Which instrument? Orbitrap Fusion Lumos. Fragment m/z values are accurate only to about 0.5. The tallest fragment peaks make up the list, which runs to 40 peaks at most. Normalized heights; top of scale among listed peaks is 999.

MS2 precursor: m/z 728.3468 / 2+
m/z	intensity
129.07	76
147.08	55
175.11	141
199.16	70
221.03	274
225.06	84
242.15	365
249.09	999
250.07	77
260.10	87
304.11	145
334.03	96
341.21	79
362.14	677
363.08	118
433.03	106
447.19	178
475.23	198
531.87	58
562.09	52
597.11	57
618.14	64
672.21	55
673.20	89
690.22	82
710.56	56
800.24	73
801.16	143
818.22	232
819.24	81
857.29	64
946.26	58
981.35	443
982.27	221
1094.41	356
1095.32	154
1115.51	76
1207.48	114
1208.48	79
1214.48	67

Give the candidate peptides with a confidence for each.
(-nh3)-QHLLYQQEEER
Chance of being right: 0.99

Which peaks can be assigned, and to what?
mz,ion
175.11,y1
221.03,a2
249.09,b2
304.11,y2
334.03,a3
362.14,b3
363.08,b3 isotope
433.03,y3
447.19,a4
475.23,b4
562.09,y4
672.21,y5-H2O
673.20,y5-NH3
690.22,y5
800.24,y6-H2O
818.22,y6
819.24,y6 isotope
981.35,y7
982.27,y7 isotope
1094.41,y8
1095.32,y8 isotope
1207.48,y9
1208.48,y9 isotope

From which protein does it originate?
Protein piccolo (Pclo, Q9JKS6), residues 3210 to 3220.

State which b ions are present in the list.
b2, b3 and b4.